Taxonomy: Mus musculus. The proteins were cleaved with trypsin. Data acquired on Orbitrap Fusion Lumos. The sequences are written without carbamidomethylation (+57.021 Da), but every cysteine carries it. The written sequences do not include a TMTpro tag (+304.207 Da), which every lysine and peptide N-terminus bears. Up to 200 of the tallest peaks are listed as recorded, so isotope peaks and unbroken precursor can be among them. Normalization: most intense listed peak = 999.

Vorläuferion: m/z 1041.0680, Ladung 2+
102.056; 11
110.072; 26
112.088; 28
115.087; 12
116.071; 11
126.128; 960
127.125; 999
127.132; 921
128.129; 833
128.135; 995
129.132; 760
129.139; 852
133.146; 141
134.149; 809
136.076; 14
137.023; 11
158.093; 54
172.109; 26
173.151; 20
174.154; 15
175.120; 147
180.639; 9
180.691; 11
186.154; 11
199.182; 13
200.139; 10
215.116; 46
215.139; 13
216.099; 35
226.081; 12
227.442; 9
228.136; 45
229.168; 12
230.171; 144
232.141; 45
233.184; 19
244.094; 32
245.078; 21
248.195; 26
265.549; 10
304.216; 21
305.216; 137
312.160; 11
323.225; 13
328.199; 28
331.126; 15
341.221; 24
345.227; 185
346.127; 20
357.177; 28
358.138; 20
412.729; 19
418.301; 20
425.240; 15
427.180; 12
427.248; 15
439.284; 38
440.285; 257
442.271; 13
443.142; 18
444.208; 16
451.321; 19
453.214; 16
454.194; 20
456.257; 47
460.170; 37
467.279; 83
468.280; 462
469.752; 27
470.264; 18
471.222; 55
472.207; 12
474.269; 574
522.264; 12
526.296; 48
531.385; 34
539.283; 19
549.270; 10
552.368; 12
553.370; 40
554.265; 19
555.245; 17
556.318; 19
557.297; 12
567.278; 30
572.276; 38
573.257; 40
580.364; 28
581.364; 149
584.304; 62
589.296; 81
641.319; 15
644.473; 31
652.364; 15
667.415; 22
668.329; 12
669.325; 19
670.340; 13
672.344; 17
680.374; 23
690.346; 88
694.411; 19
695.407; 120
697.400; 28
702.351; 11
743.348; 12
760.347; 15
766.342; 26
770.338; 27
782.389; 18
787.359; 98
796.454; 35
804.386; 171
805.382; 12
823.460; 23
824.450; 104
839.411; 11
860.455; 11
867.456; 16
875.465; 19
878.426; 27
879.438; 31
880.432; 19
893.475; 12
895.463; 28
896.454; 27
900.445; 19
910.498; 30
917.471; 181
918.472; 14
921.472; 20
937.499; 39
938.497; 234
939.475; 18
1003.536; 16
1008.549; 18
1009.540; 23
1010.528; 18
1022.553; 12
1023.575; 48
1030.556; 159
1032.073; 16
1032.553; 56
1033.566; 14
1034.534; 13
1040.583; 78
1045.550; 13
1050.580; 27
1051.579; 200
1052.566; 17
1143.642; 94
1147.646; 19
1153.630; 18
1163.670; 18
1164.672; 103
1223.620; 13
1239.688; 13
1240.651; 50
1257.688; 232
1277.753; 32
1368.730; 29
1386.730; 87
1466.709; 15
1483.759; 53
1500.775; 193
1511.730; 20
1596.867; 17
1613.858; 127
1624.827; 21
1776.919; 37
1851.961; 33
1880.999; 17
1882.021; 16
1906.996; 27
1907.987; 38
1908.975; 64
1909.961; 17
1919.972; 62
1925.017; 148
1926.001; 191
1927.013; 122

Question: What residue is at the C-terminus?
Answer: Arginine [R].

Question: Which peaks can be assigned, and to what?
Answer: 175.120 = y(1) +R, 232.141 = y(2) +G, 345.227 = y(3) +L, 474.269 = y(4) +E, 589.296 = y(5) +D, 690.346 = y(6) +T, 804.386 = y(7) +N, 917.471 = y(8) +I, 1030.556 = y(9) +I, 1143.642 = y(10) +L, 1257.688 = y(11) +N, 1386.730 = y(12) +E, 1500.775 = y(13) +N, 1613.858 = y(14) +I, 468.280 = b(1) +Y, 581.364 = b(2) +I, 695.407 = b(3) +N, 824.450 = b(4) +E, 938.497 = b(5) +N, 1051.579 = b(6) +L, 1164.672 = b(7) +I, 1277.753 = b(8) +I, 158.093 = y(1)-17, 215.116 = y(2)-17, 328.199 = y(3)-17, 456.257 = y(4)-18, 572.276 = y(5)-17, 787.359 = y(7)-17, 900.445 = y(8)-17, 1240.651 = y(11)-17, 1368.730 = y(12)-18, 1483.759 = y(13)-17, 921.472 = b(5)-17, 1147.646 = b(7)-17, 440.285 = a(1), 553.370 = a(2), 667.415 = a(3), 796.454 = a(4), 910.498 = a(5), 1032.073 = precursor-18^2, 1032.553 = precursor-17^2, 200.139 = IN-28 internal, 216.099 = NT internal, 226.081 = NE-18 internal, 228.136 = IN internal, 244.094 = NE internal, 245.078 = DE internal, 331.126 = NTD internal, 341.221 = NLI internal, 346.127 = TDE internal, 357.177 = INE internal, 358.138 = NEN internal, 442.271 = IINT internal, 444.208 = INTD internal, 460.170 = NTDE internal, 470.264 = ENLI internal, 471.222 = INEN internal, 102.056 = imm(E), 112.088 = imm(R-17), 136.076 = imm(Y), 305.216 = cleaved tag, 126.128 = tag reporter, 127.125 = tag reporter, 127.132 = tag reporter, 128.129 = tag reporter, 128.135 = tag reporter, 129.132 = tag reporter, 129.139 = tag reporter, 133.146 = tag reporter, 134.149 = tag reporter, 805.382 = y(7) iso1, 918.472 = y(8) iso1

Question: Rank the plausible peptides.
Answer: YINENLIINTDELGR (prob. 0.99)

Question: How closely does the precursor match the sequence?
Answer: theoretical_mz=1041.0635; error=+4.3 ppm.

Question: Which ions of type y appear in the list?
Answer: y1, y2, y3, y4, y5, y6, y7, y8, y9, y10, y11, y12, y13 and y14.